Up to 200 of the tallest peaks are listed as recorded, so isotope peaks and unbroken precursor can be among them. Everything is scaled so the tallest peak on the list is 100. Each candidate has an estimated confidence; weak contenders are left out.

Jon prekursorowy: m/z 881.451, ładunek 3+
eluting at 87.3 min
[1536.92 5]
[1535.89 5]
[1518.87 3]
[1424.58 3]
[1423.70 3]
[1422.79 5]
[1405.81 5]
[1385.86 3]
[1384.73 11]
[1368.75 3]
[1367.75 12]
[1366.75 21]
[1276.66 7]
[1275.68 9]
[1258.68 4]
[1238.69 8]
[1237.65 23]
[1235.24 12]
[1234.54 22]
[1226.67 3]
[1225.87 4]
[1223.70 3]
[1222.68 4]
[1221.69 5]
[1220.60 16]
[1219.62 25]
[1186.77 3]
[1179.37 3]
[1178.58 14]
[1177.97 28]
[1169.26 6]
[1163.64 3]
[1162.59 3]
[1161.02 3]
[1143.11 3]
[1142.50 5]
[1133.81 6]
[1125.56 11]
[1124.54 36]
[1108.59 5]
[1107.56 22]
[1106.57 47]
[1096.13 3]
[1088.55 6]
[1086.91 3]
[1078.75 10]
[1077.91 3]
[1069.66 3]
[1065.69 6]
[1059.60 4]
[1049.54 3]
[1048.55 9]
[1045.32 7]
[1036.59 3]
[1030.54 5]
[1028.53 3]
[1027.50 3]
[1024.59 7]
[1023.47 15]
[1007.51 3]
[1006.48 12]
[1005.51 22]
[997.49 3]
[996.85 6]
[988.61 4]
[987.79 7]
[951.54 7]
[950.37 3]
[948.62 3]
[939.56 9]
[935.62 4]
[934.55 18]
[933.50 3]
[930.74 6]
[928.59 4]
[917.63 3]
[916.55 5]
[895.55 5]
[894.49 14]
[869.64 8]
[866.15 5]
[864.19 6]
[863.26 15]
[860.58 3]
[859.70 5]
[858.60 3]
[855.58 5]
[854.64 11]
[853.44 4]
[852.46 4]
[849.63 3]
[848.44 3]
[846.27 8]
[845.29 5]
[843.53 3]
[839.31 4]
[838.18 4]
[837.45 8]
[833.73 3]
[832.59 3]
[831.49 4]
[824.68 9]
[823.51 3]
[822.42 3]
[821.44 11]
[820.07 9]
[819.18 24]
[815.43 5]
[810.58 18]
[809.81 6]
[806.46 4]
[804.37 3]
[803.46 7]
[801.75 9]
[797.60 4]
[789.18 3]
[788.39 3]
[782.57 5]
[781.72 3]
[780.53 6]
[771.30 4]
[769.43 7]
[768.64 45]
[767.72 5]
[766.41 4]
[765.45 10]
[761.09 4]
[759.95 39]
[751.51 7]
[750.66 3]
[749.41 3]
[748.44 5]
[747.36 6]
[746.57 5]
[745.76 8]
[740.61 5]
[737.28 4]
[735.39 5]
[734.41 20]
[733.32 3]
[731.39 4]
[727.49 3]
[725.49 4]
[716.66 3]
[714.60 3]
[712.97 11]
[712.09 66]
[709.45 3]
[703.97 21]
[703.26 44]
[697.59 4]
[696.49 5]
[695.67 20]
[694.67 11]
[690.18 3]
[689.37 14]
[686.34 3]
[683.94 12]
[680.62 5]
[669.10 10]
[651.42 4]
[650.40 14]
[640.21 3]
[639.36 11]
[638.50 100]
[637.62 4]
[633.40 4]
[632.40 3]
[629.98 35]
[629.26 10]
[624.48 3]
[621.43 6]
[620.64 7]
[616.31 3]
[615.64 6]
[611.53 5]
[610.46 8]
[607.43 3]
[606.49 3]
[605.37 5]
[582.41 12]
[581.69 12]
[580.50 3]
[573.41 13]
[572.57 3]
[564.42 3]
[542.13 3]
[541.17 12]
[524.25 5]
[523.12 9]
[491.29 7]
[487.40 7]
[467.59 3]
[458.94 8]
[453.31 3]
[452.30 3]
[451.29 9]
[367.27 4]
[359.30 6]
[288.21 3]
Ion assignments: 288.21 -> y(2) | 359.30 -> y(3) | 487.40 -> y(4) | 650.40 -> y(5) | 765.45 -> y(6) | 894.49 -> y(7) | 1023.47 -> y(8) | 1124.54 -> y(9) | 1237.65 -> y(10) | 1384.73 -> y(11) | 491.29 -> b(2) | 605.37 -> b(3) | 734.41 -> b(4) | 821.44 -> b(5) | 934.55 -> b(6) | 1048.55 -> b(7) | 1258.68 -> b(9) | 629.98 -> b(9)^2 | 1405.81 -> b(10) | 703.26 -> b(10)^2 | 1518.87 -> b(11) | 759.95 -> b(11)^2 | 810.58 -> b(12)^2 | 939.56 -> b(14)^2 | 1078.75 -> b(16)^2 | 1177.97 -> b(18)^2 | 1234.54 -> b(19)^2 | 1005.51 -> y(8)-H2O | 1106.57 -> y(9)-H2O | 1219.62 -> y(10)-H2O | 683.94 -> y(11)-H2O^2 | 606.49 -> b(3) iso1 | 651.42 -> y(5) iso1 | 735.39 -> b(4) iso1 | 766.41 -> y(6) iso1 | 822.42 -> b(5) iso1 | 895.55 -> y(7) iso1 | 935.62 -> b(6) iso1 | 1024.59 -> y(8) iso1 | 1049.54 -> b(7) iso1 | 1125.56 -> y(9) iso1 | 1220.60 -> y(10)-H2O iso1 | 1238.69 -> y(10) iso1 | 1385.86 -> y(11) iso1
Best candidate: [TMTpro]-SVNESLNN[Ammonia-loss]LFITEEDYQALR
Estimated probability: 0.60
Other possibilities: [TMTpro]-SVNESLN[Ammonia-loss]NLFITEEDYQALR, 0.05
Positional isomers that this scan does not fully resolve.
Precursor neutral mass: 2641.331 Da

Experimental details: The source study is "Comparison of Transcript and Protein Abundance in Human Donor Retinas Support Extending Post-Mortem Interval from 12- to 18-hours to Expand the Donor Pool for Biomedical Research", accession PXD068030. This sample is of Homo sapiens origin. Sample details: material: retina (macular punch inferior to fovea); mixed in multiplex: post-mortem interval 12 h and 18 h, 7 donors; fraction: high pH fraction 24% acetonitrile. Digested with trypsin. How were the spectra acquired? On Orbitrap Eclipse, using CID. Low-resolution MS/MS; allow 0.5 m/z on fragment masses.